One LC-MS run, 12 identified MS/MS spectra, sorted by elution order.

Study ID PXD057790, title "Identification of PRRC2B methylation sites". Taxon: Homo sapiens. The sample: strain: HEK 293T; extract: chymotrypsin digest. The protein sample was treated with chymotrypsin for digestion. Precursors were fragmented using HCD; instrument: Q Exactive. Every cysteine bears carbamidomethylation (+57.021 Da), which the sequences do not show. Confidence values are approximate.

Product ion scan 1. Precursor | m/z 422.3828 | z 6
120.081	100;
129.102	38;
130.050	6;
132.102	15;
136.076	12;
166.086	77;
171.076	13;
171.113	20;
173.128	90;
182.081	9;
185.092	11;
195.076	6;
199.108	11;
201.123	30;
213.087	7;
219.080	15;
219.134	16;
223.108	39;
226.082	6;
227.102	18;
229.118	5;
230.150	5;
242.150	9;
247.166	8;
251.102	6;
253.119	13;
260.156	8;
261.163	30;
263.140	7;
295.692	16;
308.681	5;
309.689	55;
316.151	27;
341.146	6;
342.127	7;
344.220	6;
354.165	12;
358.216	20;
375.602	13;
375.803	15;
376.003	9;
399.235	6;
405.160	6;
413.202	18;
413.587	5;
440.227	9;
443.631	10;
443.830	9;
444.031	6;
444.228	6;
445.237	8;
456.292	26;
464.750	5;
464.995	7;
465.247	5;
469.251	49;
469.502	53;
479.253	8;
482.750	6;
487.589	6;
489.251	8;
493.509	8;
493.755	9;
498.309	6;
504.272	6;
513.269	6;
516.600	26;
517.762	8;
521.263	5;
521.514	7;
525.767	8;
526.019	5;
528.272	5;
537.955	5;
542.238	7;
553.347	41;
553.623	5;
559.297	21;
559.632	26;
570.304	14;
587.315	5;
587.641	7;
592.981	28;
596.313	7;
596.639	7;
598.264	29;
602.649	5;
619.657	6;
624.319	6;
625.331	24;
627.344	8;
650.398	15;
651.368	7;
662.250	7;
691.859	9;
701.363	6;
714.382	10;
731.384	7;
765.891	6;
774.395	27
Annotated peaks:
166.086 y1
465.247 y8^2
487.589 y12^3
774.395 y13^2
516.600 y13^3
559.297 y14^3
592.981 y15^3
625.331 y16^3
201.123 b2
316.151 b3
413.202 b4
173.128 a2
341.146 int PEN
342.127 int DPE
120.081 F immonium
559.632 y14^3 13C
Shortlist:
- SLDPENPTKSCKSRGSNLRVHF: 99%
Matched intensity: 34%
Residues whose order the peaks leave open: S1-L2, E5-N6, C11-R14, G15-H21

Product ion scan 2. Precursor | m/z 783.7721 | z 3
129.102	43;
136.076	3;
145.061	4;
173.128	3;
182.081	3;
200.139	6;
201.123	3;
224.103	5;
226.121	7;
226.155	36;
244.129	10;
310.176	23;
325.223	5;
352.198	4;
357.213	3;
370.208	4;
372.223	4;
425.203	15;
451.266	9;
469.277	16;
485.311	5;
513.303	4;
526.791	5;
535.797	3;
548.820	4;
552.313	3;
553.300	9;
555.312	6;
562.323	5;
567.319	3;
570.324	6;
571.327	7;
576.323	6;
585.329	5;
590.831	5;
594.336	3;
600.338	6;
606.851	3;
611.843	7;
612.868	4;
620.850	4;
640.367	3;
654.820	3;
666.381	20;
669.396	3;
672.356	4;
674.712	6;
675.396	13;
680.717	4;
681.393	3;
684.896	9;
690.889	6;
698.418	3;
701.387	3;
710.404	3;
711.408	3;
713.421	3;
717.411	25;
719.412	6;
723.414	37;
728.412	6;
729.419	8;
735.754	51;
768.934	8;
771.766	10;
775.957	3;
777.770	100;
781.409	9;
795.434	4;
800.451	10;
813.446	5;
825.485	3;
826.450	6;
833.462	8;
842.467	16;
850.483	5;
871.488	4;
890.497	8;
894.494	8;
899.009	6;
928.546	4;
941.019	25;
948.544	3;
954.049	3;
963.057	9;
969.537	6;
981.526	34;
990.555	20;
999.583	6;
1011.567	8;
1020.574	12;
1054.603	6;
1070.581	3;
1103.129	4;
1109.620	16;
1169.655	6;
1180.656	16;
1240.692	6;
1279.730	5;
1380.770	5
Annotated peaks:
182.081 y1
310.176 y2
425.203 y3
553.300 y4
666.381 y5
781.409 y6
894.494 y7
981.526 y8
1109.620 y9
555.312 y9^2
1180.656 y10
590.831 y10^2
1279.730 y11
640.367 y11^2
1380.770 y12
690.889 y12^2
768.934 y14^2
826.450 y15^2
890.497 y16^2
941.019 y17^2
990.555 y18^2
1054.603 y19^2
1103.129 y20^2
735.754 y20^3
145.061 b2
370.208 b4
469.277 b5
570.324 b6
698.418 b7
813.446 b8
969.537 b10
1070.581 b11
535.797 b11^2
1169.655 b12
585.329 b12^2
1240.692 b13
620.850 b13^2
684.896 b14^2
728.412 b15^2
842.467 b17^2
899.009 b18^2
963.057 b19^2
1020.574 b20^2
224.103 b3-H2O
352.198 b4-H2O
451.266 b5-H2O
552.313 b6-H2O
681.393 b7-NH3
795.434 b8-H2O
526.791 b11-H2O^2
576.323 b12-H2O^2
611.843 b13-H2O^2
719.412 b15-H2O^2
833.462 b17-H2O^2
954.049 b19-H2O^2
1011.567 b20-H2O^2
777.770 parent-H2O^3
173.128 int VT-CO
200.139 int AK
201.123 int VT
226.155 int PK
244.129 int KD
325.223 int PKV
357.213 int DLK
372.223 int KDK
485.311 int LKDK
669.396 int PKVTKD
136.076 Y immonium
Shortlist:
- GSPKVTKDGVTVAKSIDLKDKY: 99%
Matched intensity: 74%
Residues whose order the peaks leave open: G1-S2, G9-V10

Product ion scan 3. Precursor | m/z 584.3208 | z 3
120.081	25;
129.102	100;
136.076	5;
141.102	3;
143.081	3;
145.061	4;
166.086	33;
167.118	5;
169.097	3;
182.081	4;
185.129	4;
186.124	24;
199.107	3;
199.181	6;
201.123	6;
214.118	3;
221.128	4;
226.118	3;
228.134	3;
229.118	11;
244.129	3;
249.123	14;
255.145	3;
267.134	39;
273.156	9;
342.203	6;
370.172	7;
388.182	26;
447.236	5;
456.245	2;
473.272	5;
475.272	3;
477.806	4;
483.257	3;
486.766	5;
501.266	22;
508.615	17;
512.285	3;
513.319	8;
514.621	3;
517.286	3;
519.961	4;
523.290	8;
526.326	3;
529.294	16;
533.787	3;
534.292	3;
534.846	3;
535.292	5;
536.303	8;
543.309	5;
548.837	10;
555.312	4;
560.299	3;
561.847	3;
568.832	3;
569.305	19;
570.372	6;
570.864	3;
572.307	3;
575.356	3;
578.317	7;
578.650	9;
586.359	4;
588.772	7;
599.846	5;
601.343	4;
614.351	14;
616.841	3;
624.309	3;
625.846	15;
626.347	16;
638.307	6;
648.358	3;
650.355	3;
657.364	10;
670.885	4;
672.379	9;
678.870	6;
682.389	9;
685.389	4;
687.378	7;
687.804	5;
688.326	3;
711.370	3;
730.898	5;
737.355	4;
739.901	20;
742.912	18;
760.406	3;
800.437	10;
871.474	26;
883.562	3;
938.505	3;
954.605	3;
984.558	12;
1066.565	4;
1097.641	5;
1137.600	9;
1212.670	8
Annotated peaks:
166.086 y1
267.134 y2
711.370 y7
938.505 y9
1066.565 y10
533.787 y10^2
1137.600 y11
569.305 y11^2
625.846 y12^2
682.389 y13^2
739.901 y14^2
536.303 y15^3
555.312 y16^3
145.061 b2
273.156 b3
388.182 b4
501.266 b5
614.351 b6
685.389 b7
650.355 b13^2
678.870 b14^2
742.912 b15^2
249.123 y2-H2O
535.292 y5-H2O
560.299 y11-H2O^2
616.841 y12-H2O^2
730.898 y14-H2O^2
255.145 b3-H2O
370.172 b4-H2O
483.257 b5-H2O
512.285 b10-NH3^2
473.272 a5
586.359 a6
578.317 parent-H2O^3
578.650 parent-NH3^3
185.129 int IA
186.124 int GK
201.123 int DL-CO
229.118 int DL
244.129 int KD
342.203 int DLI
120.081 F immonium
534.292 y10^2 13C
626.347 y12^2 13C
Shortlist:
- SGKDLIAQARTGTGKTF: 99%
Matched intensity: 53%
Residues whose order the peaks leave open: A9-R10, T11-T13

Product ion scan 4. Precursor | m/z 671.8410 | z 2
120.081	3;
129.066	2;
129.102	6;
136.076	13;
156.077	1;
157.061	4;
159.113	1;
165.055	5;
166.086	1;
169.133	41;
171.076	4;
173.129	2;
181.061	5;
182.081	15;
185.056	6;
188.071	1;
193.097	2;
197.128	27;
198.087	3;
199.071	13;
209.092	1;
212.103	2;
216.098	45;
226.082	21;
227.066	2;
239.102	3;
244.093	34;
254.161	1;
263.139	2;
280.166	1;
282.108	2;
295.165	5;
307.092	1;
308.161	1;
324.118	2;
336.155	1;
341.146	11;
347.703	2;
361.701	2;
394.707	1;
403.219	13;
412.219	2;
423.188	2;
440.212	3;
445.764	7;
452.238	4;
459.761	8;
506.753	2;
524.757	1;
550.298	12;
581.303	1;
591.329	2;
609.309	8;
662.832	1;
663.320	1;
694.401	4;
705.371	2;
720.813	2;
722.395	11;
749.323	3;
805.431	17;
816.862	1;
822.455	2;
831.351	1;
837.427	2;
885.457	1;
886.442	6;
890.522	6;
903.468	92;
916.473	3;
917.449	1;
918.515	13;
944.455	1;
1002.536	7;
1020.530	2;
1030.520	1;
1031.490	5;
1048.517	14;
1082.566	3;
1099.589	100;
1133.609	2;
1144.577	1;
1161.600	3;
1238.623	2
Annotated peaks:
182.081 y1
295.165 y2
903.468 y8
452.238 y8^2
1002.536 y9
1099.589 y10
550.298 y10^2
244.093 b2
341.146 b3
440.212 b4
837.427 b8
1048.517 b10
524.757 b10^2
1161.600 b11
581.303 b11^2
394.707 y7-H2O^2
885.457 y8-H2O
886.442 y8-NH3
1082.566 y10-NH3
226.082 b2-H2O
227.066 b2-NH3
324.118 b3-NH3
423.188 b4-NH3
917.449 b9-NH3
1031.490 b10-NH3
1144.577 b11-NH3
216.098 a2
412.219 a4
1133.609 a11
662.832 parent-H2O^2
169.133 int PV-CO
197.128 int PV
212.103 int PN
254.161 int PR
609.309 int PRSGPN
136.076 Y immonium
Shortlist:
- NEPVPRSGPNIY: 99%
Matched intensity: 73%
Residues whose order the peaks leave open: N1-E2, P5-G8, P9-N10

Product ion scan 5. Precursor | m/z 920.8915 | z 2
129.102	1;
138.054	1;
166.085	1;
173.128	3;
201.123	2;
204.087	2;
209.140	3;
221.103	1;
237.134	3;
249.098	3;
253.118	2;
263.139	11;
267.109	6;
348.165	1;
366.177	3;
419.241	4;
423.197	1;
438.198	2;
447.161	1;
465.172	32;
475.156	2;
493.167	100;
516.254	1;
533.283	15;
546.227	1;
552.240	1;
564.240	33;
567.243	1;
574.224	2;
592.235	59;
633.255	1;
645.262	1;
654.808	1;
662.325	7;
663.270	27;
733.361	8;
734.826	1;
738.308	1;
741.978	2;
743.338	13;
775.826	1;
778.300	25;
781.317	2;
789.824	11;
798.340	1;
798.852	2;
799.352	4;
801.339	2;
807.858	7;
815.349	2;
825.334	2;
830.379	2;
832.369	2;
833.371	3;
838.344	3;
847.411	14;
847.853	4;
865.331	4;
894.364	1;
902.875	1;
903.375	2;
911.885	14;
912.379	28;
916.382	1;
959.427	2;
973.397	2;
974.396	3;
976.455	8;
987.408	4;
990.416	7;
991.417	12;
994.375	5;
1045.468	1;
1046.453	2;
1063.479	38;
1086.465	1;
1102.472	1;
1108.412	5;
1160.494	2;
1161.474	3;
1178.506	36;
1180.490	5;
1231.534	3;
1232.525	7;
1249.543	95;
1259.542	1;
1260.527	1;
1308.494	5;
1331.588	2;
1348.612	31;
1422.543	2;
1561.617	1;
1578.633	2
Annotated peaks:
166.085 y1
263.139 y2
419.241 y3
533.283 y4
662.325 y5
733.361 y6
847.411 y7
976.455 y8
1063.479 y9
1178.506 y10
1249.543 y11
1348.612 y12
743.338 y13^2
807.858 y14^2
493.167 b4
592.235 b5
663.270 b6
778.300 b7
865.331 b8
994.375 b9
1108.412 b10
1308.494 b12
1422.543 b13
1578.633 b14
789.824 b14^2
838.344 b15^2
516.254 y4-NH3
830.379 y7-NH3
959.427 y8-NH3
1045.468 y9-H2O
1046.453 y9-NH3
1160.494 y10-H2O
1161.474 y10-NH3
1231.534 y11-H2O
1232.525 y11-NH3
1331.588 y12-NH3
734.826 y13-NH3^2
798.852 y14-H2O^2
799.352 y14-NH3^2
475.156 b4-H2O
574.224 b5-H2O
645.262 b6-H2O
1561.617 b14-NH3
781.317 b14-NH3^2
465.172 a4
564.240 a5
911.885 parent-H2O^2
912.379 parent-NH3^2
209.140 int HV-CO
237.134 int HV
249.098 int EH-H2O
267.109 int EH
348.165 int EHV-H2O
366.177 int EHV
423.197 int HVAD
Shortlist:
- (pyro)-QDEHVADSENAENRPF: 99%
Matched intensity: 89%
Residues whose order the peaks leave open: Q1-D2

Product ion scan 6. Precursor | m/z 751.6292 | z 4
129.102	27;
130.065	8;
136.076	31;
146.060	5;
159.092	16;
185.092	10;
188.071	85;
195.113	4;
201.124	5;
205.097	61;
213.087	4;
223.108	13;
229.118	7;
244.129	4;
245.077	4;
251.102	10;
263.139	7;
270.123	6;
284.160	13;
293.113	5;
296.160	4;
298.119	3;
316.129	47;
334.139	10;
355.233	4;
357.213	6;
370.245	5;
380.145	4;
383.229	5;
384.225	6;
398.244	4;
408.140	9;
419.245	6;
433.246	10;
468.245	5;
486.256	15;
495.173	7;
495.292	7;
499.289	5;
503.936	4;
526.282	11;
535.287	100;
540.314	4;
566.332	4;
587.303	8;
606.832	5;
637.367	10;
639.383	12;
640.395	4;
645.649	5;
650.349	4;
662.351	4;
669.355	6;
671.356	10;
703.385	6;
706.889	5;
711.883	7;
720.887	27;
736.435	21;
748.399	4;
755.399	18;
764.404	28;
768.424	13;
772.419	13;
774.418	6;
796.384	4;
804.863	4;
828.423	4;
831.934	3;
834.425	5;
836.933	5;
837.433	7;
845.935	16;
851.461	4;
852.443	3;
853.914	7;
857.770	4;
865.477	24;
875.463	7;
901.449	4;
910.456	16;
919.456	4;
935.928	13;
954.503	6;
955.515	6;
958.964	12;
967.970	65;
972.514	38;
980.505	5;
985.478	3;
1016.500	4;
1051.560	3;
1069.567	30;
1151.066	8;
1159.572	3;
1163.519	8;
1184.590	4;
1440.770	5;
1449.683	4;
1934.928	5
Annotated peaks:
205.097 y1
334.139 y2
774.418 y7
875.463 y8
972.514 y9
1069.567 y10
535.287 y10^2
1184.590 y11
229.118 b2
357.213 b3
486.256 b4
587.303 b5
772.419 b7
499.289 b9^2
671.356 b13^2
1440.770 b14
720.887 b14^2
764.404 b15^2
845.935 b16^2
910.456 b17^2
1934.928 b18
967.970 b18^2
645.649 b18^3
1016.500 b19^2
1151.066 b22^2
857.770 b25^3
316.129 y2-H2O
954.503 y9-H2O
1051.560 y10-H2O
526.282 y10-H2O^2
468.245 b4-H2O
755.399 b7-NH3
851.461 b8-H2O
852.443 b8-NH3
662.351 b13-H2O^2
711.883 b14-H2O^2
836.933 b16-H2O^2
901.449 b17-H2O^2
958.964 b18-H2O^2
201.124 a2
185.092 int DP-CO
195.113 int PP
213.087 int DP
223.108 int SY-CO
244.129 int DK
245.077 int ED
251.102 int SY
293.113 int YE
296.160 int PPT
370.245 int KAAV
380.145 int SYE
384.225 int TGKP
408.140 int YED
495.173 int SYED
495.292 int PPTAK
540.314 int PTAKAA
566.332 int PPTAKA
136.076 Y immonium
159.092 W immonium
837.433 b16-H2O^2 13C
Shortlist:
- LDKETGKPKGDATVSYEDPPTAKAAVEW: 99%
Matched intensity: 68%
Residues whose order the peaks leave open: L1-D2, G6-K7, P8-K9, G10-T13, K23-A25

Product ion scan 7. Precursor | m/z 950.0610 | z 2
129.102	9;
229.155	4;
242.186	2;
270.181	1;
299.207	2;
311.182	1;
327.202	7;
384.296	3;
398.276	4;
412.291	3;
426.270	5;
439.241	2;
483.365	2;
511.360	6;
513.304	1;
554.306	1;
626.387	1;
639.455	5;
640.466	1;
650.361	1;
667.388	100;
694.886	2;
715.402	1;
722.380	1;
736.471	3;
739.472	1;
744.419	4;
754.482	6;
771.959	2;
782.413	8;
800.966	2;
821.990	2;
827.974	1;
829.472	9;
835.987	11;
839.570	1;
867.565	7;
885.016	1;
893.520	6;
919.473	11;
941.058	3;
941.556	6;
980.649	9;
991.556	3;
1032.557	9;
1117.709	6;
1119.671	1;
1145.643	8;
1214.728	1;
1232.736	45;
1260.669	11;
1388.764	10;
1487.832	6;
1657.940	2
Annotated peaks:
229.155 y2
667.388 y7
782.413 y8
919.473 y9
1032.557 y10
1145.643 y11
1260.669 y12
1388.764 y13
694.886 y13^2
1487.832 y14
744.419 y14^2
800.966 y15^2
1657.940 y16
829.472 y16^2
893.520 y17^2
242.186 b2
299.207 b3
412.291 b4
511.360 b5
639.455 b6
754.482 b7
867.565 b8
980.649 b9
1117.709 b10
1232.736 b11
771.959 b14^2
835.987 b16^2
650.361 y7-NH3
736.471 b7-H2O
1214.728 b11-H2O
384.296 a4
483.365 a5
839.570 a8
941.058 parent-H2O^2
941.556 parent-NH3^2
270.181 int GIV
311.182 int PGR
398.276 int KGIV
439.241 int PGRGA
Shortlist:
- IKGIVKDIIHDPGRGAPL: 99%
Matched intensity: 90%
Residues whose order the peaks leave open: P12-R14, G15-A16, P17-L18

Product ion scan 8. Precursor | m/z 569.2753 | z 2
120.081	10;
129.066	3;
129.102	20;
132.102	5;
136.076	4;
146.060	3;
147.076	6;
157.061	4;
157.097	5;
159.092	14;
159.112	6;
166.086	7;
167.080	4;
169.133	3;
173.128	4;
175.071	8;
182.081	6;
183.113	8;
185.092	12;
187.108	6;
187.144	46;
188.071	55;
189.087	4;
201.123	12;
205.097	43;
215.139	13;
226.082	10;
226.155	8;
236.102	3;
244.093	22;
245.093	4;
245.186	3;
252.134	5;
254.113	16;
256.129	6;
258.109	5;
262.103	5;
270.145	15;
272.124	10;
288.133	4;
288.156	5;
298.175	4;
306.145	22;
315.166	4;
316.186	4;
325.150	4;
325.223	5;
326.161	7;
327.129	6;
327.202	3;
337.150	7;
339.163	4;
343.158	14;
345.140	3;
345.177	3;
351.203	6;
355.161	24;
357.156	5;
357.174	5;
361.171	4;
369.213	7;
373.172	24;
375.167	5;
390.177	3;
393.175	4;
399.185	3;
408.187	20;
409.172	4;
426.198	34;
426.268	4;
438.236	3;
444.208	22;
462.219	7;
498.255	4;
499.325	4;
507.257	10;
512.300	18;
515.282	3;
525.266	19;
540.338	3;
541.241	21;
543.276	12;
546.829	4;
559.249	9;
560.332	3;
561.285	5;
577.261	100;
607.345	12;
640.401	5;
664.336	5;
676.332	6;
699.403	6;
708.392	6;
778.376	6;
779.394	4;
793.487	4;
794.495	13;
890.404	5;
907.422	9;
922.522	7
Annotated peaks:
205.097 y1
306.145 y2
393.175 y3
577.261 y5
676.332 y6
175.071 b2
262.103 b3
361.171 b4
462.219 b5
561.285 b6
288.133 y2-H2O
375.167 y3-H2O
559.249 y5-H2O
157.061 b2-H2O
244.093 b3-H2O
343.158 b4-H2O
444.208 b5-H2O
543.276 b6-H2O
147.076 a2
254.113 int PSS-H2O
270.145 int SVT-H2O
272.124 int PSS
288.156 int SVT
298.175 int TVP
373.172 int PSST
159.092 W immonium
Shortlist:
- SSSVTVPSSTW: 99%
Matched intensity: 39%
Residues whose order the peaks leave open: P7-S8

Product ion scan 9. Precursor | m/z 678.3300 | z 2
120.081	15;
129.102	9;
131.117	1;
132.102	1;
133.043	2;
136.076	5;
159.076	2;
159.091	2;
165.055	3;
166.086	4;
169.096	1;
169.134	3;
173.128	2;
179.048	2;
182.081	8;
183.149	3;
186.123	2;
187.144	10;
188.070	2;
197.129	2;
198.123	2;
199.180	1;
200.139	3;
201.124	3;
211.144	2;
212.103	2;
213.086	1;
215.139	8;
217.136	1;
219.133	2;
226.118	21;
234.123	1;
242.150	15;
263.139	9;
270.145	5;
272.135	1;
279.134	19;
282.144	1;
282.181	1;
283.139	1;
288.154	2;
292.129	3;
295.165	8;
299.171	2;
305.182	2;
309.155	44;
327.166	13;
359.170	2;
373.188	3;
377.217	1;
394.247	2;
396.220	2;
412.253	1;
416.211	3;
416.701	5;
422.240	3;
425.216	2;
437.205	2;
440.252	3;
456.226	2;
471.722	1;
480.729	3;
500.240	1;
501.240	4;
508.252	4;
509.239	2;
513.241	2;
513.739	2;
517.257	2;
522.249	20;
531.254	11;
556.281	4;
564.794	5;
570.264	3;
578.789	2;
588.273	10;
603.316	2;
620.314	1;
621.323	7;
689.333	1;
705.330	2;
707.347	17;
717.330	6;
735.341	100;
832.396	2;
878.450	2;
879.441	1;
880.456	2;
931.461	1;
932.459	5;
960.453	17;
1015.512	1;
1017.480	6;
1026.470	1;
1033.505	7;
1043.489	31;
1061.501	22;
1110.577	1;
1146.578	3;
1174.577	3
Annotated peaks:
182.081 y1
295.165 y2
621.323 y5
272.135 b2
501.240 b5
588.273 b6
735.341 b7
832.396 b8
416.701 b8^2
960.453 b9
480.729 b9^2
1061.501 b10
531.254 b10^2
1174.577 b11
603.316 y5-H2O
570.264 b6-H2O
717.330 b7-H2O
359.170 b7-H2O^2
471.722 b9-H2O^2
1043.489 b10-H2O
522.249 b10-H2O^2
578.789 b11-H2O^2
707.347 a7
932.459 a9
1033.505 a10
159.076 int GT
187.144 int TI-CO
197.129 int TI-H2O
198.123 int PQ-CO
215.139 int TI
226.118 int PQ
309.155 int PQT-H2O
327.166 int PQT
373.188 int FPQ
440.252 int PQTI
120.081 F immonium
136.076 Y immonium
Shortlist:
- DRGTASFPQTIY: 99%
Matched intensity: 70%
Residues whose order the peaks leave open: D1-R2, G3-A5

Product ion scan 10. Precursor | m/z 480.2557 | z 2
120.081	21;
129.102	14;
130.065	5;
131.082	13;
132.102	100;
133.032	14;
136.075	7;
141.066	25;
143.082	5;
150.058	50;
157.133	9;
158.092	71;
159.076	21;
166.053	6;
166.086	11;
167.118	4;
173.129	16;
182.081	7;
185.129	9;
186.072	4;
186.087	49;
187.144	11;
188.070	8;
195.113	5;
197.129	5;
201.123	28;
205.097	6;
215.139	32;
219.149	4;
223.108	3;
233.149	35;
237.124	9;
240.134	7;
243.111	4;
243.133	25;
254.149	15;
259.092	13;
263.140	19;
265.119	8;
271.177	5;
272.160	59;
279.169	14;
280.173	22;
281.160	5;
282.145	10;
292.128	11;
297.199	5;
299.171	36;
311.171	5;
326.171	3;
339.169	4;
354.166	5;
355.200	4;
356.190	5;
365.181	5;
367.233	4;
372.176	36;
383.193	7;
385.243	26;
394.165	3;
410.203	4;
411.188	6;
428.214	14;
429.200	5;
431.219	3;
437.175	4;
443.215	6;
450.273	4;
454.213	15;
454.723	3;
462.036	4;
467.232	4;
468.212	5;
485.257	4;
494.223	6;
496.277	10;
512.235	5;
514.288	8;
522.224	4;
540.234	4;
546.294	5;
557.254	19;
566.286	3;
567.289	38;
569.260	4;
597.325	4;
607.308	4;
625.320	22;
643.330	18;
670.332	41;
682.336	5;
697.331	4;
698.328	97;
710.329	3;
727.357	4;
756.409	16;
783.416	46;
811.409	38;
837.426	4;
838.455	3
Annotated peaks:
132.102 y1
233.149 y2
186.087 b2
299.171 b3
428.214 b4
557.254 b5
670.332 b6
727.357 b7
215.139 y2-H2O
272.160 y3-H2O
385.243 y4-H2O
514.288 y5-H2O
643.330 y6-H2O
756.409 y7-H2O
281.160 b3-H2O
282.145 b3-NH3
410.203 b4-H2O
411.188 b4-NH3
540.234 b5-NH3
710.329 b7-NH3
158.092 a2
271.177 a3
354.166 int LEE-H2O
372.176 int LEE
429.200 int EELG
443.215 int ALEE
485.257 int LEEL
Shortlist:
- NALEELGTL: 99%
Matched intensity: 42%
Residues whose order the peaks leave open: N1-A2

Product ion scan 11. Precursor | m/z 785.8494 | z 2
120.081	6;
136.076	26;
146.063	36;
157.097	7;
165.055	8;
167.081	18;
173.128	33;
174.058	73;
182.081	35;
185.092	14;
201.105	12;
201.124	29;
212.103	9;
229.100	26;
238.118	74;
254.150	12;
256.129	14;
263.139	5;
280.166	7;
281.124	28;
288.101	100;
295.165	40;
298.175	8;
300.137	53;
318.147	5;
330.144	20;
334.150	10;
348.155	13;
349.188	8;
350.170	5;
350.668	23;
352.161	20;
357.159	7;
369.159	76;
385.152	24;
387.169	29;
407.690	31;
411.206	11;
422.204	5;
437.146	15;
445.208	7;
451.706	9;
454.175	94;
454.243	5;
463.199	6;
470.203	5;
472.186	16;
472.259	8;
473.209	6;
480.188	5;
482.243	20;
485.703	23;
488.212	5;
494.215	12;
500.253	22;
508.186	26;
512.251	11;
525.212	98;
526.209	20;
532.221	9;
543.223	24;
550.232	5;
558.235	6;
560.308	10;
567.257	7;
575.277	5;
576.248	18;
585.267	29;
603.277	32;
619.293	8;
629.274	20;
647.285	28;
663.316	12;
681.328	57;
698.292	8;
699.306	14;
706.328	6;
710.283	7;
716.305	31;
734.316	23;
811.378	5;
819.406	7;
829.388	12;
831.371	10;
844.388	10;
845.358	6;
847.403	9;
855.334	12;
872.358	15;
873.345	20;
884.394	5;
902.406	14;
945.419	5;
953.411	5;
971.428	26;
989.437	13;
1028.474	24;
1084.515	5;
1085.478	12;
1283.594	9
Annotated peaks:
182.081 y1
295.165 y2
681.328 y6
844.388 y7
1028.474 y9
1283.594 y12
174.058 b1
288.101 b2
385.152 b3
472.186 b4
543.223 b5
663.316 y6-H2O
454.175 b4-H2O
525.212 b5-H2O
710.283 b7-NH3
872.358 b8-H2O
873.345 b8-NH3
146.063 a1
357.159 a3
238.118 int PSA-H2O
256.129 int PSA
300.137 int PMA
330.144 int PSY-H2O
348.155 int PSY
387.169 int PMAS
445.208 int PSYP
463.199 int YPMA
500.253 int PMASL
576.248 int PSYPM
603.277 int PSAPSY
647.285 int PSYPMA
136.076 Y immonium
Shortlist:
- (ac)-MNPSAPSYPMASLY: 99%
Matched intensity: 53%
Residues whose order the peaks leave open: P6-S7, P9-S12

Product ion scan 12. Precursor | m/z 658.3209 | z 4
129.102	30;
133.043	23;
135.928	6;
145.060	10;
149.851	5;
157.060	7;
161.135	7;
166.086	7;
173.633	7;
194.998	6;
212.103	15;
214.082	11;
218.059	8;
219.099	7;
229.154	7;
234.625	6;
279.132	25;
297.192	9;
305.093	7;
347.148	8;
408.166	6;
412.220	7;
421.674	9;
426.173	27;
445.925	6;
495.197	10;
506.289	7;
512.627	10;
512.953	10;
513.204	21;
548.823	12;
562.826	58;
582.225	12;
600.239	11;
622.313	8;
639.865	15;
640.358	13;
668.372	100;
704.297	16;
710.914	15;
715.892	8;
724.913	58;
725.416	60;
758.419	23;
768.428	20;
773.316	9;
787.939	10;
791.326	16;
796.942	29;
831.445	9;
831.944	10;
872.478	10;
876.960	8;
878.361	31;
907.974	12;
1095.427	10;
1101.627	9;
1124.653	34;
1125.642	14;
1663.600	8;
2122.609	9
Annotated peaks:
279.132 y2
704.297 y7
791.326 y8
878.361 y9
1095.427 y11
506.289 b9^2
1124.653 b10
562.826 b10^2
639.865 b12^2
668.372 b13^2
445.925 b13^3
724.913 b14^2
768.428 b15^2
512.627 b15^3
796.942 b16^2
876.960 b17^2
773.316 y8-H2O
787.939 b16-H2O^2
145.060 int SG
212.103 int PGG
218.059 int GC
305.093 int SGC
412.220 int PGGLS
133.043 C(cam) immonium
725.416 b14^2 13C
Shortlist:
- KVKRSPDEALPGGLSGCSSGSGHSPY: 90%
Matched intensity: 60%
Residues whose order the peaks leave open: K1-A9, P11-G12, G20-S24, P25-Y26